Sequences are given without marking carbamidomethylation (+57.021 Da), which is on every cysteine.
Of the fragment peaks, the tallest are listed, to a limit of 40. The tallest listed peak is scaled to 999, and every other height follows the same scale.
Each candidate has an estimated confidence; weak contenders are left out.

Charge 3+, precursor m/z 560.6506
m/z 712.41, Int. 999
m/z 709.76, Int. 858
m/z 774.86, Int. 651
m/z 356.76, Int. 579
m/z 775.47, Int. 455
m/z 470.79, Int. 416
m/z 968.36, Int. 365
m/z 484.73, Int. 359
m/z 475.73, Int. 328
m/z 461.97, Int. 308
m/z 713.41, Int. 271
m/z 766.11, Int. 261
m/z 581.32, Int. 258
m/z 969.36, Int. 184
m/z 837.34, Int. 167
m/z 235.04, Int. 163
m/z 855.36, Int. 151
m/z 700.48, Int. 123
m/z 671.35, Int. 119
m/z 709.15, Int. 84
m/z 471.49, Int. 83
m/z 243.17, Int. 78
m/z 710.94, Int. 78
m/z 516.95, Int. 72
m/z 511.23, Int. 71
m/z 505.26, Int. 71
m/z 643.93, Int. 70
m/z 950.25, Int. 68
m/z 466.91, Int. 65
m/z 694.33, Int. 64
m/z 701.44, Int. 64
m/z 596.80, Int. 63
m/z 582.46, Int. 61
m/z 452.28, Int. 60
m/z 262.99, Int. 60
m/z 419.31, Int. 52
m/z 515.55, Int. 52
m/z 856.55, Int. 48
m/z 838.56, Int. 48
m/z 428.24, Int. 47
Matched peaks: [(712.41, "y6"), (356.76, "y6 2+"), (505.26, "y9 2+ +PSI"), (709.76, "y13 2+"), (262.99, "b2 +DF"), (671.35, "b6"), (855.36, "b8 +PS"), (428.24, "b8 2+"), (968.36, "b9 +I"), (484.73, "b9 2+"), (774.86, "b14 2+"), (243.17, "y2-H2O"), (694.33, "y6-H2O"), (700.48, "y13-H2O 2+"), (837.34, "b8-H2O"), (419.31, "b8-H2O 2+"), (475.73, "b9-H2O 2+"), (766.11, "b14-H2O 2+"), (235.04, "a2"), (713.41, "y6 M+1"), (856.55, "b8 M+1"), (969.36, "b9 M+1")]
Suggested sequence: DFSAHIPSIPKILEL (90%)
PTMs: none | Elemental formula: C79H126N18O22 | Precursor error: +0.3 ppm | Bond coverage: 5 of 14 | Organism: Schizosaccharomyces pombe | Order not fixed by the main ion series: D1-F2, S3-I6, P7-S8, P10-E14

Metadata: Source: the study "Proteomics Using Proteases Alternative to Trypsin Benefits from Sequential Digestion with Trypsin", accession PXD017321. Sample species: Schizosaccharomyces pombe OY26. The sample: strain: oy26; material: whole cell lysate; extract: in-gel digest with AspN. The sample was digested using Asp-N. MS/MS on LTQ Orbitrap Elite, fragmentation by CID. Expect fragment mass errors of up to 0.5 m/z.